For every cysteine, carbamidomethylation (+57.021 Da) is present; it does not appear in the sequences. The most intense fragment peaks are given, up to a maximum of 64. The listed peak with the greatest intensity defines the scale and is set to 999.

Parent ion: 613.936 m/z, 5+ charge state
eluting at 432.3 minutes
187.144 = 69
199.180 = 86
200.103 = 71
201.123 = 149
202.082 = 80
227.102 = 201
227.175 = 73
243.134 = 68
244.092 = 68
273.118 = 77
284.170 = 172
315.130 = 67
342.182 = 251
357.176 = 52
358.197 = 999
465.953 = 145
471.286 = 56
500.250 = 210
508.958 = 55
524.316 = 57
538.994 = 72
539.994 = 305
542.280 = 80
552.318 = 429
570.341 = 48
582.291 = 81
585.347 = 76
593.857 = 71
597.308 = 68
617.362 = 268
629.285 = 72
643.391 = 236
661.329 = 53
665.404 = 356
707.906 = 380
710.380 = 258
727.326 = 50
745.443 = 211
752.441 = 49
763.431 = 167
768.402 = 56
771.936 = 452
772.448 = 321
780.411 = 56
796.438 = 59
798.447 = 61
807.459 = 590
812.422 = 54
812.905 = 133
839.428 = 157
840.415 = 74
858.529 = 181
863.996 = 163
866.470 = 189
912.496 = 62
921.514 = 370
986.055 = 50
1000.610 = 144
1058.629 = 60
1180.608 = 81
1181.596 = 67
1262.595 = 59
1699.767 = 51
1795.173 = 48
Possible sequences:
- ASPPFPLISN[Deamidated]AQDLAQEVQTVLKPVHHK - 40%
- ASPPFPLISNAQDLAQEVQTVLKPVHHK selected as M+1 - 30%
- ASPPFPLISNAQ[Deamidated]DLAQEVQTVLKPVHHK - 25%
From protein: Protein PALS1 (PALS1, Q8N3R9)
Ion assignments, taking the likeliest candidate: 807.459 [y14^2], 771.936 [y13^2], 552.318 [PPFPL internal], 707.906 [y12^2], 921.514 [y16^2], 665.404 [PPFPLI internal], 617.362 [y5], 710.380 [b7], 342.182 [PPF internal], 643.391 [y11^2], 745.443 [y6], 500.250 [b5], 858.529 [y7], 284.170 [y2], 763.431 [y13-NH3^2], 863.996 [y15^2], 201.123 [IS internal], 199.180 [LI-CO internal], 585.347 [y10-NH3^2], 227.175 [LI internal], 200.103 [AQ internal], 593.857 [y10^2], 597.308 [b6], 244.092 [QD internal], 315.130 [N[Deamidated]AQ internal], 912.496 [y16-H2O^2], 798.447 [y14-H2O^2], 1058.629 [y9], 357.176 [QDL internal]

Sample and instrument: The origin of the sample is Homo sapiens. Sample conditions: material: cell lysate tryptic digest; method: 1D RP UHPLC-MS/MS, 600 min gradient. enzyme=trypsin. Fragmentation by HCD.